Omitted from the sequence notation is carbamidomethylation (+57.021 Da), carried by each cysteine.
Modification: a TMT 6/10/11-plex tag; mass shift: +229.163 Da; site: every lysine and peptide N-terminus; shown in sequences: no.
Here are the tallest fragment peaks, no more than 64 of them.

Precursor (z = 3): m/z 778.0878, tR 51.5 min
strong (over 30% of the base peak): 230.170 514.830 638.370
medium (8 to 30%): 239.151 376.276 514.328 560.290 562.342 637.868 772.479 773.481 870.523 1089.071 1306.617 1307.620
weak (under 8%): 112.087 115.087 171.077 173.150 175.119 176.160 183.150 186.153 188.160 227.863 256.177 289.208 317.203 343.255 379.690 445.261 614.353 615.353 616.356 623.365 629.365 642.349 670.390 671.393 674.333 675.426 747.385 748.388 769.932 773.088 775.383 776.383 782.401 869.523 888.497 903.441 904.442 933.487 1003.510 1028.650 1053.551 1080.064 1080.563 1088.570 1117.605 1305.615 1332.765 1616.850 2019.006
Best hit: SQDNTQVSTDVRPIGEK
Assignment confidence: confident
PTMs: only the fixed ones
Precursor mass error: -0.9 ppm
Matched intensity: 29%
Bonds covered: 11 of 16
From protein: Mitochondrial import inner membrane translocase subunit Tim21 (Dmel\CG7382, Q9VMR0)
Organism: Drosophila melanogaster
Matched peaks: 376.276 is y1 | 562.342 is y3 | 675.426 is y4 | 772.479 is y5 | 514.328 is y7++ | 317.203 is b1 | 445.261 is b2 | 560.290 is b3 | 674.333 is b4 | 775.383 is b5 | 903.441 is b6 | 1305.615 is b10 | 289.208 is a1 | 747.385 is a5 | 112.087 is imm. R-NH3 | 230.170 is tag ion

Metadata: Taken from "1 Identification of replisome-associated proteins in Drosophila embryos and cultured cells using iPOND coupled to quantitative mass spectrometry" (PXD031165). organism=Drosophila melanogaster. The sample: extract: iPOND streptavidin pull-down of EdU-labelled nascent chromatin; multiplexed conditions: EdU pulse and thymidine chase replicates. Proteins were cut into peptides with trypsin. Fragmentation type: HCD.